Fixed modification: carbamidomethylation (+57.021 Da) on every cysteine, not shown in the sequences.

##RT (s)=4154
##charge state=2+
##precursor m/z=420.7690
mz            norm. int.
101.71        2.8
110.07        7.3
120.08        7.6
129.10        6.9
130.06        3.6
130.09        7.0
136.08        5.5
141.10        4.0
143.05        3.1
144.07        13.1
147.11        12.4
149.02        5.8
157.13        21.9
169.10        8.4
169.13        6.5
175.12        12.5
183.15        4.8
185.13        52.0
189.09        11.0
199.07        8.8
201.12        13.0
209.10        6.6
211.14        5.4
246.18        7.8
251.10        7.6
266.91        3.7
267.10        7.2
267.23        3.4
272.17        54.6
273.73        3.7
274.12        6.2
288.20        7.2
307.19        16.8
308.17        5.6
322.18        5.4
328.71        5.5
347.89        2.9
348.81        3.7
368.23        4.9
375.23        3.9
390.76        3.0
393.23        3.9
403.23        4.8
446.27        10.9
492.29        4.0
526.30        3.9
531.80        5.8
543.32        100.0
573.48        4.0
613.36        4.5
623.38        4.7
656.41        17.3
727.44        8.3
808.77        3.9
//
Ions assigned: y1 +R = 175.12, y3 +LS = 375.23, y4 +A = 446.27, y5 +P = 543.32, y5++ = 272.17, y6 +L = 656.41, y6++ = 328.71, y7 +A = 727.44, b2 +LA = 185.13, y5-NH3 = 526.30, a2 = 157.13, PA-CO internal = 141.10, PA internal = 169.10, LP-CO internal = 183.15, LS internal = 201.12, LP internal = 211.14
Proposed peptide: LALPALSR (prob. 0.99)
Modifications: none | Formula: C38H69N11O10 | Monoisotopic mass: 839.5229 Da | Precursor error: +0.7 ppm | Intensity explained: 58% | Bonds covered: 6 of 7 | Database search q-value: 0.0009

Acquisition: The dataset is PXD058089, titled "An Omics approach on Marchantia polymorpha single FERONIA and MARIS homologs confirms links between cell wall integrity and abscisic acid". Organism: Marchantia polymorpha. Sample conditions: run type: fraction series; material: thallus with rhizoids; pooled conditions: Tak-1, Tak-2, Mpfer-1, Mpmri-1; extract: strong cation exchange fractionation; fraction: SCX fraction 5. Proteins were digested with trypsin. The instrument in this experiment was Q Exactive Plus; ions were fragmented by HCD.